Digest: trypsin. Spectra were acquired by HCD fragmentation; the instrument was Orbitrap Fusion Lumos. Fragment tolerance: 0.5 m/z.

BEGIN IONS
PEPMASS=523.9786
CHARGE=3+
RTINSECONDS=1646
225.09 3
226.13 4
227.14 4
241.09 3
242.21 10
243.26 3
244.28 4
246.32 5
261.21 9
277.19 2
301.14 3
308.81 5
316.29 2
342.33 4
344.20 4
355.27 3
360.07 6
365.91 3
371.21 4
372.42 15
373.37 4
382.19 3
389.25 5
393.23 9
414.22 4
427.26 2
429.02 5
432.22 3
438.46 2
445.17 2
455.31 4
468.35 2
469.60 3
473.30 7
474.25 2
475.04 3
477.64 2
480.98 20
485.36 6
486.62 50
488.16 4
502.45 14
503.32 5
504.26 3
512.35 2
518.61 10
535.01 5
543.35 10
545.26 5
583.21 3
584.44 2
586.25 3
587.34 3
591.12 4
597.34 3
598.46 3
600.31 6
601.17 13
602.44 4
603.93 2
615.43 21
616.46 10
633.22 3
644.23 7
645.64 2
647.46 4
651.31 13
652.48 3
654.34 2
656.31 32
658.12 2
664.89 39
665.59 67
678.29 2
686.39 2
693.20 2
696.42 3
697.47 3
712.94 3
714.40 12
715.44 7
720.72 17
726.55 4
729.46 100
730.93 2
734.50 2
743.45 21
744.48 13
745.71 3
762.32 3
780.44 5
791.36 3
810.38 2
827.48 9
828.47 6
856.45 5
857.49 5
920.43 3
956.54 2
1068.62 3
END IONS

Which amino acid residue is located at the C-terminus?
Lysine, K.

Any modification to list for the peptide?
No modification to report.

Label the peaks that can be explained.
{"y2+": 261.21, "y3+": 389.25, "y4+": 502.45, "y5+": 615.43, "y6+": 743.45, "y6++": 372.42, "y11++": 664.89, "y12+++": 486.62, "b2+": 242.21, "b5+": 601.17, "b6+": 714.40, "b7+": 827.48, "b9+": 1068.62, "y4+ isotope": 503.32, "y5+ isotope": 616.46, "b6+ isotope": 715.44}

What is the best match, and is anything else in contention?
IKEDDLIKILQNK [firm, 99%]

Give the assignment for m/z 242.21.
m/z 242.21 is assigned as b2+, that is, the first 2 residues (IK), charge 1+.

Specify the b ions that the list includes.
b2, b5, b6, b7 and b9.

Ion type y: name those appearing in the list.
y2, y3, y4, y5, y6, y11 and y12.

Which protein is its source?
Myosin regulatory light chain 1 (mlc-1, P19625), residues 113 to 125 (other genes whose proteins hold it: 1).